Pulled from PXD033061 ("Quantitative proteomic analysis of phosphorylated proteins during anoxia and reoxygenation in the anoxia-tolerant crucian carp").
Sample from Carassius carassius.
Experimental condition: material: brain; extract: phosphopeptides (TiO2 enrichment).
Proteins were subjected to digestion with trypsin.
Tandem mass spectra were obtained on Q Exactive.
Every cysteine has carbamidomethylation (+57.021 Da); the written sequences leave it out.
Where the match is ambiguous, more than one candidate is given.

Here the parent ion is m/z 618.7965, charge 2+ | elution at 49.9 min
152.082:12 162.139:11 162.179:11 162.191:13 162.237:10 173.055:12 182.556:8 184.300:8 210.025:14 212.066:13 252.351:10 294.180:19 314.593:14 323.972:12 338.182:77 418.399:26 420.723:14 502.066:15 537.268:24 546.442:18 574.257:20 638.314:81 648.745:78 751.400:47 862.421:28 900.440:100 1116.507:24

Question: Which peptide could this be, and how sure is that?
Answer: DGGQQLTDQFK
Confidence in the match: confident

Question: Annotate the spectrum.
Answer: {"b2": 173.055, "b3-H2O": 212.066, "y2": 294.180, "y4": 537.268, "y5": 638.314, "y6": 751.400, "y7-NH3": 862.421}

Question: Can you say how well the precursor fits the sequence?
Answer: Taking 618.7964 as the calculated m/z, the error equals +0.2 ppm.